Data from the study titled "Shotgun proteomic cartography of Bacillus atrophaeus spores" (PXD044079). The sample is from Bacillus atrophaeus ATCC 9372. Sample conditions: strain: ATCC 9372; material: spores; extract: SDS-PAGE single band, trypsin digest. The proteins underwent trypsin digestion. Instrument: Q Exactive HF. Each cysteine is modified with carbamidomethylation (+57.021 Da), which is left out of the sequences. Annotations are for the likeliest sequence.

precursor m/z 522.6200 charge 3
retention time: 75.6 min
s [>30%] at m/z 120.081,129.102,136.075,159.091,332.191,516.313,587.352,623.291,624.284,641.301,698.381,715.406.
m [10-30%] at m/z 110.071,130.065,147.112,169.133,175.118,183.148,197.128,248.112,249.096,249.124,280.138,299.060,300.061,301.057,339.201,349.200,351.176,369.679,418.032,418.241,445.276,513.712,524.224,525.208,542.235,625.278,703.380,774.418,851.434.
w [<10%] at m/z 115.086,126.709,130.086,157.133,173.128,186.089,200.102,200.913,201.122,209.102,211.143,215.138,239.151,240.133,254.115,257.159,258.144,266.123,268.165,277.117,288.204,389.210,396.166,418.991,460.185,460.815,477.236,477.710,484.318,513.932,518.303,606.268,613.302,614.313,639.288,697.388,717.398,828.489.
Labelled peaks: y1 +K = 147.112, y3 +GQ = 332.191, y4 +I = 445.276, y5 +A = 516.313, y6 +A = 587.352, y7 +Q = 715.406, y8 +I = 828.489, b2 +QH = 266.123, b4 +FE = 542.235, b5 +V = 641.301, b6^2 +P = 369.679, b7 +I = 851.434, y1-18 = 129.102, y1-17 = 130.086, y2-18 = 257.159, y2-17 = 258.144, y7-17 = 698.381, b2-18 = 248.112, b2-17 = 249.096, b3-17 = 396.166, b4-18 = 524.224, b4-17 = 525.208, b5-18 = 623.291, a5 = 613.302, int. VP-28 = 169.133, int. PI-28 = 183.148, int. VP = 197.128, int. QA = 200.102, int. PI = 211.143, int. FE-28 = 249.124, int. FE = 277.117, int. PIQ = 339.201, immonium H = 110.071, immonium F = 120.081
Plausible peptides: {"QHFEVPIQAAIGQK": 0.99}
Bond coverage: 10 of 13; Species: Bacillus atrophaeus; Precursor neutral mass: 1564.838 Da; Order not fixed by the main ion series: Q1-H2, F3-E4, G12-Q13